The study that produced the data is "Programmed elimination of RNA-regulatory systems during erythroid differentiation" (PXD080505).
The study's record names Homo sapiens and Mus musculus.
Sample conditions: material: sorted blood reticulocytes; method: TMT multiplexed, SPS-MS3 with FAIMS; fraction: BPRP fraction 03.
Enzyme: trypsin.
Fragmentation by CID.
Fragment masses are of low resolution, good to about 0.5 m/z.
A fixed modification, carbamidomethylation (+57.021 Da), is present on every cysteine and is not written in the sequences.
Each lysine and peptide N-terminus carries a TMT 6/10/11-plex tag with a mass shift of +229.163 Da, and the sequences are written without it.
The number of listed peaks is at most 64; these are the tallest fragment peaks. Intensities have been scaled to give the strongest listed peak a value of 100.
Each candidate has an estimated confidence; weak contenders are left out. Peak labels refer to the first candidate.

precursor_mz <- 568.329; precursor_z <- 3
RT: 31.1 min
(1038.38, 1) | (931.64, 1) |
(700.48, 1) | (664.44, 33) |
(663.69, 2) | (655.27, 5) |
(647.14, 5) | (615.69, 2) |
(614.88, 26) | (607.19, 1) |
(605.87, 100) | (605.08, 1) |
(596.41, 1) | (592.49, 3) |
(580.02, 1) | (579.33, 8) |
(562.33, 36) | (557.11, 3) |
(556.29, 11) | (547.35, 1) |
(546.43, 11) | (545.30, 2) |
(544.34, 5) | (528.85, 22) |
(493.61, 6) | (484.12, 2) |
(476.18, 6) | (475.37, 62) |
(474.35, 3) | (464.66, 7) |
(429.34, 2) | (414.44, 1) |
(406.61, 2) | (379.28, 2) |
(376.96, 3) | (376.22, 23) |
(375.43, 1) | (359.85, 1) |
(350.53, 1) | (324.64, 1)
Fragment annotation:
376.22	y1
475.37	y2
546.43	y3
544.34	b3
464.66	b7^2
528.85	b9^2
579.33	b10^2
614.88	b11^2
664.44	b12^2
379.28	y6-H2O^2
605.87	b11-H2O^2
655.27	b12-H2O^2
562.33	precursor-H2O^3
476.18	y2 M+1
545.30	b3 M+1
547.35	y3 M+1
First choice: SNLPTDAGATAVK - near certain, 99%
Modified residues: only the fixed ones | Elemental formula: C68[13C]8H129N17[15N]2O24 | Monoisotopic mass: 1701.9667 Da | Intensity explained: 86% | Bonds covered: 6 of 12 | Source protein: Phosphatidylinositol 3,4,5-trisphosphate-dependent Rac exchanger 1 protein (Prex1, Q69ZK0) | Protein positions: 1507-1519 | Residues whose order the peaks leave open: S1-L3, P4-A7, G8-A9